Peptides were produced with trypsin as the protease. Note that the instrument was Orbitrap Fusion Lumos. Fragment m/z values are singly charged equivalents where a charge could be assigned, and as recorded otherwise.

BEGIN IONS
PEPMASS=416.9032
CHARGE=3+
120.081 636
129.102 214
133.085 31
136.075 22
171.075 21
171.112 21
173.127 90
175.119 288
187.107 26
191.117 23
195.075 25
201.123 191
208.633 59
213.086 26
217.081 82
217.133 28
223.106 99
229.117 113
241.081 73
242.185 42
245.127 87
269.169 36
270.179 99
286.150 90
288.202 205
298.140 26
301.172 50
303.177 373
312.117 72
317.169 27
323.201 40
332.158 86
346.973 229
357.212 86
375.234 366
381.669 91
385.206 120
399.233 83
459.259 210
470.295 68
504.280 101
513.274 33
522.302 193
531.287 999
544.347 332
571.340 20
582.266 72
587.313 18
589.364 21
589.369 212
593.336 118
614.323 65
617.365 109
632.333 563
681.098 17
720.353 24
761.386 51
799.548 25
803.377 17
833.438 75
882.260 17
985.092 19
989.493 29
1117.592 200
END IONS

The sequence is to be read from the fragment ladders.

The precursor at m/z 416.9032, charge 3+, has a neutral mass of 1247.688 Da.

y fragments, read from the C-terminus, starting with one water and one proton (19.018):
y1 175.119: +156.101 = R
y2 303.177: +128.058 = Q
y4 531.287: +228.110 = a gap that fits D + L/I, or E + V, or M + P (order open)
y5 632.333: +101.046 = T
MH+ exceeds the last y ion by 616.36, corresponding to a stretch that the mass alone does not identify

Beginning at a proton (1.007), read the b ions from the N-terminus:
b2 242.185: +241.178 = a gap that fits K + L/I (order open)
b3 357.212: +115.027 = D
b4 470.295: +113.083 = L/I
b5 617.365: +147.070 = F
b7 833.438: +216.073 = a gap that fits D + T, or E + S (order open)
Final b -> MH+ less water: 397.25 = a stretch that the mass alone does not identify

b 833.438 plus y 531.287 differs from the neutral mass plus two protons by 115.02 = D
b 833.438 plus y 303.177 differs from the neutral mass plus two protons by 113.09 = L/I

These singly charged ions give only part of the sequence: [241.178]DLFTDLQR. Read L as L or I.

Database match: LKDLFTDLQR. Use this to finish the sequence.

241.178 = LK (calculated 241.179)
Whole peptide: calculated 1247.687 Da, measured 1247.688.

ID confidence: 99%
Explained peaks: 175.12 -> y1 +R, 303.18 -> y2 +Q, 208.63 -> y3²⁺ +L, 531.29 -> y4 +D, 632.33 -> y5 +T, 242.19 -> b2 +LK, 357.21 -> b3 +D, 470.30 -> b4 +L, 617.37 -> b5 +F, 833.44 -> b7 +TD, 286.15 -> y2-NH3, 399.23 -> y3-NH3, 513.27 -> y4-H2O, 614.32 -> y5-H2O, 761.39 -> y6-H2O, 989.49 -> y8-H2O, 1117.59 -> y9-H2O, 589.37 -> a5, 201.12 -> int. DL-CO, 217.08 -> int. TD, 229.12 -> int. DL, 504.28 -> int. KDLF, 120.08 -> F immonium